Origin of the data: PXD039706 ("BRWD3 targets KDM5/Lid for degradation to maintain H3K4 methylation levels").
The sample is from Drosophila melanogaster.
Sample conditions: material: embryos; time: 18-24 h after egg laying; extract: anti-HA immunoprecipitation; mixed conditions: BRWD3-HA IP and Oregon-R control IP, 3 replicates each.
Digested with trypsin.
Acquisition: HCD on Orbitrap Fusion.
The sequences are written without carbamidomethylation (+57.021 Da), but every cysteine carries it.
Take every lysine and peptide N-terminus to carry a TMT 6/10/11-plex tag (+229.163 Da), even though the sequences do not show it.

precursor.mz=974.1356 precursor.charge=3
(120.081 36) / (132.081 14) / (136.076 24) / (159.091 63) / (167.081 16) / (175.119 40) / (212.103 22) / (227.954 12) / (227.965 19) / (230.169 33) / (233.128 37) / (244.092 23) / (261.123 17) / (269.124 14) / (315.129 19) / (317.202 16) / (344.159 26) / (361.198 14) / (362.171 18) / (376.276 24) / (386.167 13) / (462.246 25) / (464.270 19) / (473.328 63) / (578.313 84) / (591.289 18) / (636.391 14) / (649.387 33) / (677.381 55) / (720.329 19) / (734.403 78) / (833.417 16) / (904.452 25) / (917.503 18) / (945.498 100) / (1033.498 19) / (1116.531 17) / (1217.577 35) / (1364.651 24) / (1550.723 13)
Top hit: SFNVGPNPYTWFTM(+15.99)EALEETWR
Chance of being right: 0.99
Modifications: oxidation on M14
Molecular formula: C132[13C]4H191N30[15N]O39S
Monoisotopic mass: 2919.3741 Da
Share of listed intensity explained: 81%
Cleavages seen: 14 of 21
Peak labels:
F immonium: 120.081
Y immonium: 136.076
W immonium: 159.091
y1: 175.119
internal PN: 212.103
cleaved tag: 230.169
internal PY-CO: 233.128
internal PY: 261.123
internal GPN: 269.124
b1: 317.202
internal PYT-H2O: 344.159
y2: 361.198
internal PYT: 362.171
y3: 462.246
b2: 464.270
b3: 578.313
y4: 591.289
a4: 649.387
b4: 677.381
y5: 720.329
b5: 734.403
y6: 833.417
y7: 904.452
a7: 917.503
b7: 945.498
y8: 1033.498
y9-CH4SO: 1116.531
y10-CH4SO: 1217.577
y11-CH4SO: 1364.651
y12-CH4SO: 1550.723